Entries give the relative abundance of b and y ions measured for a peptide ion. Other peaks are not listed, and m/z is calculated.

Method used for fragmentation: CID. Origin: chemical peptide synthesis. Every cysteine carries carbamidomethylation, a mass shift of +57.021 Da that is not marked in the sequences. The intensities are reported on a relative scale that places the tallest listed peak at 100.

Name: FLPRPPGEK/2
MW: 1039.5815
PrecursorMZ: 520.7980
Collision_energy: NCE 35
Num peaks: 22
147.1128 1 y1
257.6605 1 b4++
261.1598 13 b2
264.1448 1 y5++
276.1554 1 y2
333.1768 1 y3
342.1954 1 y6++
358.2125 1 b3
383.2239 1 b7++
390.7218 92 y7++
430.2296 1 y4
447.2638 3 y8++
447.7452 1 b8++
514.3137 5 b4
527.2824 4 y5
611.3664 1 b5
683.3835 2 y6
708.4191 1 b6
765.4406 1 b7
780.4363 100 y7
893.5203 1 y8
894.4832 6 b8

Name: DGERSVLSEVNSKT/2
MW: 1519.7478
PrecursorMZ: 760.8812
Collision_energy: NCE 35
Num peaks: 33
248.1605 2 y2
302.0983 1 b3
335.1925 2 y3
379.1956 1 b7++
439.2349 1 y8++
449.2354 5 y4
458.1994 3 b4
487.2329 1 b9++
532.2852 1 y10++
536.7671 1 b10++
545.2314 2 b5
548.3038 6 y5
593.7886 1 b11++
610.3357 6 y11++
637.3046 4 b12++
644.2998 13 b6
674.8570 2 y12++
677.3464 3 y6
701.3521 7 b13++
703.3677 100 y13++
757.3839 1 b7
764.3785 1 y7
844.4159 9 b8
877.4625 4 y8
973.4585 29 b9
976.5309 1 y9
1063.5630 2 y10
1072.5270 41 b10
1186.5698 24 b11
1219.6641 1 y11
1273.6019 22 b12
1348.7067 1 y12
1401.6969 1 b13

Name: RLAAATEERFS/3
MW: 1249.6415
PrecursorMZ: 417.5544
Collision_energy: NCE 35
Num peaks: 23
171.1184 2 b3++
205.1133 2 y3++
242.1555 6 b5++
253.1183 36 y2
270.1924 39 b2
292.6794 38 b6++
334.1559 85 y5++
341.2296 13 b3
357.2007 20 b7++
384.6798 48 y6++
409.2194 77 y3
420.1983 1 y7++
455.7169 2 y8++
483.3038 52 b5
491.2354 22 y9++
499.7725 50 b9++
538.2620 100 y4
573.3067 45 b10++
584.3515 20 b6
667.3046 32 y5
713.3940 8 b7
768.3522 4 y6
839.3893 1 y7

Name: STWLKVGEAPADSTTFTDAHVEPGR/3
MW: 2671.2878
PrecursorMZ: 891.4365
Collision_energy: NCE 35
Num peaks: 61
279.1557 1 y5++
329.1932 35 y3
347.6852 2 y6++
358.2105 4 b6++
375.1663 11 b3
383.2037 8 y7++
451.2425 2 b8++
458.2358 25 y4
488.2504 15 b4
491.2411 3 y9++
535.2875 1 b10++
557.3042 20 y5
564.7753 5 y10++
615.2991 6 y11++
616.3453 8 b5
628.3195 3 b12++
665.8229 4 y12++
694.3631 23 y6
709.3389 19 y13++
715.4138 38 b6
722.3594 2 b14++
765.4002 23 y7
772.4352 11 b7
802.3710 8 y15++
846.4174 7 b16++
850.8973 45 y16++
880.4272 20 y8
901.4778 8 b8
950.9372 7 y18++
954.4547 4 b18++
972.5149 21 b9
979.4479 100 y19++
981.4749 26 y9
989.9733 4 b19++
1028.9822 76 y20++
1058.5027 19 b20++
1069.5676 4 b10
1093.0297 42 y21++
1108.0370 17 b21++
1128.5432 18 y10
1140.6047 5 b11
1149.5717 7 y22++
1172.5582 57 b22++
1229.5909 11 y11
1242.6113 3 y23++
1249.5953 5 b24++
1255.6317 8 b12
1330.6385 5 y12
1342.6637 1 b13
1417.6707 8 y13
1443.7114 6 b14
1532.6976 2 y14
1544.7592 2 b15
1603.7347 1 y15
1691.8275 1 b16
1700.7875 2 y16
1771.8246 1 y17
1792.8752 1 b17
1900.8672 1 y18
1907.9021 3 b18
1978.9392 2 b19

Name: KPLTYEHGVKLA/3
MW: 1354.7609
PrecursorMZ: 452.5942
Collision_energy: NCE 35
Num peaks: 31
166.1206 1 y3++
170.1232 1 b3++
203.1390 4 y2
226.1550 2 b2
244.1656 1 y5++
302.1787 1 b5++
312.6950 13 y6++
331.2340 4 y3
339.2391 1 b3
377.2163 1 y7++
430.3024 4 y4
435.2294 17 b7++
458.7480 1 y8++
463.7402 3 b8++
487.3239 16 y5
509.2718 7 y9++
513.2744 8 b9++
565.8138 12 y10++
577.3218 7 b10++
603.3501 2 b5
614.3402 100 y11++
624.3828 10 y6
633.8639 12 b11++
732.3926 6 b6
753.4254 1 y7
869.4516 1 b7
916.4887 2 y8
926.4730 1 b8
1017.5364 5 y9
1025.5415 3 b9
1130.6205 1 y10

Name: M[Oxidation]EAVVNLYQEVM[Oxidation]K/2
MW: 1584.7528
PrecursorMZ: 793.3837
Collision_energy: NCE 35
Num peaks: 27
277.0853 19 b2
294.1482 10 y2
348.1224 38 b3
393.2166 7 y3
407.1942 5 y6++
447.1908 36 b4
463.7362 1 y7++
522.2592 21 y4
546.2592 22 b5
570.2919 2 y9++
650.3178 25 y5
655.3447 2 y11++
660.3021 6 b6
719.8660 2 y12++
773.3862 24 b7
813.3811 61 y6
926.4652 24 y7
936.4495 11 b8
1040.5081 100 y8
1064.5081 11 b9
1139.5765 96 y9
1193.5507 8 b10
1238.6449 33 y10
1292.6191 11 b11
1309.6820 17 y11
1438.7246 2 y12
1439.6545 9 b12

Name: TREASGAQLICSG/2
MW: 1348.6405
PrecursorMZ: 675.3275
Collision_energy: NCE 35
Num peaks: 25
258.1561 2 b2
323.1020 46 y3
337.1668 1 b7++
387.1987 4 b3
401.1961 1 b8++
436.1860 13 y4
458.2358 20 b4
514.2802 1 b10++
545.2678 8 b5
549.2701 15 y5
594.2955 45 b11++
602.2892 6 b6
624.8037 1 y12++
673.3264 1 b7
677.3287 1 y6
748.3658 2 y7
801.3849 23 b8
805.3873 4 y8
892.4193 6 y9
914.4690 37 b9
963.4564 2 y10
1027.5531 100 b10
1092.4990 3 y11
1187.5837 3 b11
1248.6001 1 y12

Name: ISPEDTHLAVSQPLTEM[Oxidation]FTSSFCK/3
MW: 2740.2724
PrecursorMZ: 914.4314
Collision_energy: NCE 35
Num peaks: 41
298.1761 6 b3
307.1435 14 y2
365.1654 9 y6++
447.2218 18 b8++
454.2119 31 y3
512.2173 4 y8++
532.2745 38 b10++
541.2439 33 y4
575.7906 5 b11++
627.2625 6 y10++
628.2759 69 y5
639.8199 42 b12++
643.2933 23 b6
729.3236 38 y6
732.3309 64 y12++
744.8883 64 b14++
780.3522 27 b7
795.4121 24 b15++
796.3602 33 y13++
859.9334 100 b16++
889.4104 80 y15++
964.4734 24 b9
981.4710 43 y17++
1006.9854 29 b18++
1023.4274 40 y8
1050.0005 5 y18++
1057.5092 30 b19++
1063.5419 94 b10
1100.5243 95 y19++
1101.0251 95 b20++
1150.5739 26 b11
1152.4700 27 y9
1222.5591 19 y21++
1253.5177 69 y10
1271.0854 94 y22++
1278.6324 55 b12
1298.0907 84 b23++
1375.6852 9 b13
1463.6545 72 y12
1589.8170 9 b15
1961.9347 10 y17

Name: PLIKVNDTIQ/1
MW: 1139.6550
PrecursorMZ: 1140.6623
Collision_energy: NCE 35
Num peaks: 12
324.2282 1 b3
452.3231 5 b4
551.3915 6 b5
590.2780 1 y5
665.4344 6 b6
689.3464 1 y6
780.4614 22 b7
817.4414 8 y7
881.5091 19 b8
930.5255 5 y8
994.5931 100 b9
1043.6095 1 y9

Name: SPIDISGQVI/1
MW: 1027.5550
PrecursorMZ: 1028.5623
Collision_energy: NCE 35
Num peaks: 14
298.1761 1 b3
359.2289 1 y3
413.2031 7 b4
416.2504 1 y4
503.2824 2 y5
526.2871 15 b5
613.3192 7 b6
616.3665 3 y6
670.3406 3 b7
731.3934 3 y7
798.3992 36 b8
844.4775 2 y8
897.4677 100 b9
941.5302 1 y9

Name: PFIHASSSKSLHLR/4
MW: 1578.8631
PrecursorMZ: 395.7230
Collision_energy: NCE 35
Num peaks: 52
142.4255 1 y3+++
175.1190 6 y1
180.1202 2 y4+++
209.1309 1 y5+++
213.1346 10 y3++
245.1284 10 b2
248.1394 35 b4++
269.6766 6 y4++
283.6579 13 b5++
288.2030 12 y2
309.8505 3 y8+++
313.1927 16 y5++
319.1714 4 b9+++
327.1739 12 b6++
338.8612 6 y9+++
348.1821 3 b10+++
358.2125 8 b3
362.5403 28 y10+++
370.6899 6 b7++
377.2401 24 y6++
385.8767 9 b11+++
408.2266 31 y11+++
414.2060 3 b8++
420.7561 8 y7++
425.2619 19 y3
431.5630 5 b12+++
445.9212 43 y12+++
464.2722 27 y8++
469.2578 6 b13+++
478.2534 9 b9++
494.9440 100 y13+++
495.2714 100 b4
507.7882 39 y9++
521.7695 2 b10++
538.3460 8 y4
543.3067 48 y10++
566.3085 2 b5
578.3115 1 b11++
611.8362 15 y11++
625.3780 14 y5
646.8409 1 b12++
653.3406 1 b6
668.3782 1 y12++
703.3830 1 b13++
740.3726 1 b7
753.4730 2 y6
827.4046 1 b8
840.5050 1 y7
927.5370 1 y8
955.4996 1 b9
1014.5691 1 y9
1085.6062 1 y10

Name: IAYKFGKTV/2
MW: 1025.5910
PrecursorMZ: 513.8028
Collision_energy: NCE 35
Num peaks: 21
185.1284 28 b2
219.1339 28 y2
276.1630 1 y5++
312.1812 1 b5++
340.2105 4 y6++
347.2289 3 y3
348.1918 13 b3
404.2504 12 y4
404.7394 14 b7++
421.7422 90 y7++
455.2633 99 b8++
457.2607 51 y8++
476.2867 12 b4
551.3188 39 y5
623.3552 11 b5
679.4138 27 y6
680.3766 19 b6
808.4716 100 b7
842.4771 93 y7
909.5193 4 b8
913.5142 24 y8

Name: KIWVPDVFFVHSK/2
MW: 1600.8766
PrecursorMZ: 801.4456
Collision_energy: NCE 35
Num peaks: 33
234.1448 1 y2
242.1863 1 b2
370.2105 1 b6++
371.2037 4 y3
382.7081 1 y6++
428.2656 4 b3
432.2423 1 y7++
470.2722 3 y4
493.2789 1 b8++
527.3340 29 b4
538.2822 7 y9++
587.8164 3 y10++
616.3474 1 b10++
617.3406 5 y5
624.3868 2 b5
680.8561 6 y11++
684.8768 5 b11++
728.3928 10 b12++
737.3981 16 y12++
739.4138 15 b6
764.4090 9 y6
838.4822 3 b7
863.4774 7 y7
978.5043 2 y8
985.5505 2 b8
1075.5571 100 y9
1132.6190 3 b9
1174.6255 12 y10
1231.6874 7 b10
1360.7048 18 y11
1368.7463 2 b11
1455.7783 6 b12
1473.7889 4 y12

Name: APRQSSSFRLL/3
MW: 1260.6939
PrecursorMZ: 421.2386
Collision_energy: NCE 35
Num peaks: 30
132.1019 3 y1
163.1028 1 b3++
169.0972 2 b2
201.1472 1 y3++
227.1321 8 b4++
245.1860 3 y2
270.6481 20 b5++
274.6814 9 y4++
314.1641 34 b6++
318.1974 32 y5++
325.1983 3 b3
357.6801 13 b7++
361.7134 6 y6++
401.2871 20 y3
405.2294 6 y7++
431.2143 2 b8++
453.2568 11 b4
469.2587 4 y8++
509.2649 7 b9++
540.2889 16 b5
547.3093 15 y9++
548.3555 74 y4
565.8069 28 b10++
595.8356 39 y10++
627.3209 14 b6
635.3875 100 y5
714.3529 3 b7
722.4196 11 y6
809.4516 1 y7
937.5101 1 y8